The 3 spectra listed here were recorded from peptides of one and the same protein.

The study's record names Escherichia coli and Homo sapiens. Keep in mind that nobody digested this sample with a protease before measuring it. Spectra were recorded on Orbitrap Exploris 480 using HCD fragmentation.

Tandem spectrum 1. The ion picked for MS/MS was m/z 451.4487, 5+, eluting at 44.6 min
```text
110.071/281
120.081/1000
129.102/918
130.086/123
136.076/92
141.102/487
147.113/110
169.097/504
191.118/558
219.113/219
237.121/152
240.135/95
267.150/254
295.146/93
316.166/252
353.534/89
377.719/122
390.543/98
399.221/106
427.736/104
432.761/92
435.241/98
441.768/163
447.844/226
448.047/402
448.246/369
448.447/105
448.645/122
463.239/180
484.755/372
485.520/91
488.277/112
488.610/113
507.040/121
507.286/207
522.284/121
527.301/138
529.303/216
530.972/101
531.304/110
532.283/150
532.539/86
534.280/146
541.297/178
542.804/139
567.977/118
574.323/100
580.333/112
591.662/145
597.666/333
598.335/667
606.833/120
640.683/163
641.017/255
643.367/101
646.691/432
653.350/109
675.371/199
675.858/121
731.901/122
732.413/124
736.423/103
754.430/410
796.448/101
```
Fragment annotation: Imm-H = 110.071, Imm-F = 120.081, y1-H2O = 129.102, y1-NH3 = 130.086, a2 = 141.102, y1 = 147.113, b2 = 169.097, internal AF-CO = 191.118, internal AF = 219.113, y2-NH3 = 267.150, internal FF = 295.146, b3 = 316.166, y7²⁺ = 377.719, b10³⁺ = 390.543, y8-H2O²⁺ = 432.761, a4 = 435.241, y8²⁺ = 441.768, precursor-H2O⁵⁺ = 447.844, precursor-NH3⁵⁺ = 448.047, precursor-NH3⁵⁺ iso1 = 448.246, precursor-NH3⁵⁺ iso2 = 448.447, precursor-NH3⁵⁺ iso3 = 448.645, b4 = 463.239, y13³⁺ = 488.277, y13³⁺ iso1 = 488.610, y9²⁺ = 507.286, y14³⁺ = 530.972, y14³⁺ iso1 = 531.304, b5 = 534.280, y10²⁺ = 542.804, y5-H2O = 580.333, y16³⁺ = 597.666, y5 = 598.335, y11²⁺ = 606.833, y17³⁺ = 646.691, y12²⁺ = 675.371, y13²⁺ = 731.901, y7-H2O = 736.423, y7 = 754.430
Peptide call: PAFFAEKLHQAMKGVGTRHK
Confidence: confident, 99%

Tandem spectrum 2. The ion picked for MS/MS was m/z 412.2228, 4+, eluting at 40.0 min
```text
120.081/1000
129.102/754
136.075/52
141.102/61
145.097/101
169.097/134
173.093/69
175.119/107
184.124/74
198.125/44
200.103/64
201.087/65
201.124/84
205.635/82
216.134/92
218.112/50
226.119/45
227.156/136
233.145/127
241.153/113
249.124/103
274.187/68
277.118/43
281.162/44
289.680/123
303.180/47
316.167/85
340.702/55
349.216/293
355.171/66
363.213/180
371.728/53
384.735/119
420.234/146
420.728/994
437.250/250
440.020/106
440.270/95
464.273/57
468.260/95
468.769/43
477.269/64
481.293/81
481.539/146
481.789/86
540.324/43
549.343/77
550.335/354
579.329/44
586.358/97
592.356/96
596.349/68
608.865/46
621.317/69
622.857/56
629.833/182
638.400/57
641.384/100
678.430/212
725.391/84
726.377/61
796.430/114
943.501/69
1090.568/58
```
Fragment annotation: Imm-F = 120.081, a2 = 145.097, b2 = 173.093, y2-H2O = 200.103, y2-NH3 = 201.087, y2 = 218.112, y4-NH3²⁺ = 226.119, internal PAF = 316.167, y3 = 355.171, y4 = 468.260, y5-NH3 = 579.329, y5 = 596.349, y11-NH3²⁺ = 621.317, y11²⁺ = 629.833, y6 = 725.391, y7 = 796.430, y8 = 943.501, y9 = 1090.568
Peptide call: ATSKPAFFAEKLHQA
Confidence: confident, 99%

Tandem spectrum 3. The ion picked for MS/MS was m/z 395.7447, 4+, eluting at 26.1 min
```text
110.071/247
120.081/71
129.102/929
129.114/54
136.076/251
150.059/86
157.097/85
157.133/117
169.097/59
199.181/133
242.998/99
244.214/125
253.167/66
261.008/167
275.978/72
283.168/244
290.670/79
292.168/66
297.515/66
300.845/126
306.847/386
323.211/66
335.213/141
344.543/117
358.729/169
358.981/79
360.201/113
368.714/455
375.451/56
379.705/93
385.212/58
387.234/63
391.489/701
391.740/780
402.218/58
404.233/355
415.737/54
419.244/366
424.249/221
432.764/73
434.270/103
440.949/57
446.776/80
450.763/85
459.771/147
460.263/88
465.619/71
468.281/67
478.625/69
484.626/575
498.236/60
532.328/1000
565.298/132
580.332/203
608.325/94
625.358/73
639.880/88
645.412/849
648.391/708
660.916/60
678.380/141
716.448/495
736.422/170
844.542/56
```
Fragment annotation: Imm-H = 110.071, internal GV-CO = 129.102, Imm-R = 129.114, y1 = 150.059, internal GV = 157.097, b2-NH3 = 169.097, y5²⁺ = 323.211, y6²⁺ = 358.729, b7-NH3²⁺ = 360.201, b7²⁺ = 368.714, precursor-NH3⁴⁺ = 391.489, precursor-NH3⁴⁺ iso1 = 391.740, y3-NH3 = 402.218, y3 = 419.244, b8-NH3²⁺ = 424.249, b8²⁺ = 432.764, b9-NH3²⁺ = 459.771, y12³⁺ = 465.619, b9²⁺ = 468.281, y13³⁺ = 484.626, y4 = 532.328, y11-NH3²⁺ = 639.880, y5 = 645.412, y11²⁺ = 648.391, y6 = 716.448, b7 = 736.422, y7 = 844.542
Peptide call: KGVGTRHKALIRIM
Confidence: confident, 99%

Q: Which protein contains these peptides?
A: Annexin A1 (ANXA1, P04083, Homo sapiens).

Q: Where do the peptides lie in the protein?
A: ATSKPAFFAEKLHQA (271-285), PAFFAEKLHQAMKGVGTRHK (275-294), KGVGTRHKALIRIM (287-300).

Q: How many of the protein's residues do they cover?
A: In residues: 30 of 346, or 9%.